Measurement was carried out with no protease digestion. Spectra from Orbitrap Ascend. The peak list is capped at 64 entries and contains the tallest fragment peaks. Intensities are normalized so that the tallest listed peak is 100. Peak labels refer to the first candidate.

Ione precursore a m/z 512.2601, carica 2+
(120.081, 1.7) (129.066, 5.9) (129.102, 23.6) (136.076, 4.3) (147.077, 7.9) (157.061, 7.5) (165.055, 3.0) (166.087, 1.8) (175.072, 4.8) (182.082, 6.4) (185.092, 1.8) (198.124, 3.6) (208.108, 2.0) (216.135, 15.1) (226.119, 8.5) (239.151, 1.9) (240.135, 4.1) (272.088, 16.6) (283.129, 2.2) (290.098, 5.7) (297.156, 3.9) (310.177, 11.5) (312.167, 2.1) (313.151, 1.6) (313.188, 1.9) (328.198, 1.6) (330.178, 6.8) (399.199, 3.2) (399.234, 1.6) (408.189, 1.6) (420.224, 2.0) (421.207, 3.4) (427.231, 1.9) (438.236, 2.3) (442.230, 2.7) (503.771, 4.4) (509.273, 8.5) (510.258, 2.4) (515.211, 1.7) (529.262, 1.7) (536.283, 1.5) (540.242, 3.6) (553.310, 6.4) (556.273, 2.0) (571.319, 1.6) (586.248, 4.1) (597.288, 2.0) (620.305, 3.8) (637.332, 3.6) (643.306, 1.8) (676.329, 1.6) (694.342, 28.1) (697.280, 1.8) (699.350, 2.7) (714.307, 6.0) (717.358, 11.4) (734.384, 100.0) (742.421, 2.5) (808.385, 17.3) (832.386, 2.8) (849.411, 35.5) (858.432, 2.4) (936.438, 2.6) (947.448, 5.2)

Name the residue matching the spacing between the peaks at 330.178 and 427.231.
The spacing of 97.053 matches proline (P), whose residue mass is 97.053.

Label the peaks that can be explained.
[(694.342, "y6"), (808.385, "y7"), (216.135, "b2"), (330.178, "b3"), (198.124, "b2-H2O"), (421.207, "b8-NH3 2+"), (442.230, "int. PSKE"), (858.432, "b8"), (510.258, "y4"), (312.167, "b3-H2O"), (597.288, "y5"), (313.188, "int. PSK"), (427.231, "b4"), (166.087, "y1"), (529.262, "int. PSKES"), (120.081, "imm(F)"), (313.151, "b3-NH3"), (399.234, "a4"), (676.329, "y6-H2O")]

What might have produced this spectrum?
1. SKNPSKESF, probability 0.98
Probably mixed in: SSDPQAQKY (2+, m/z 512.24): b2 175.072, y1 182.082, b3 290.098, y2 310.177, y3 438.236, y4 509.273, b5 515.211, b6 586.248, y5 637.332, b7 714.307, y6 734.384, y7 849.411, y8 936.438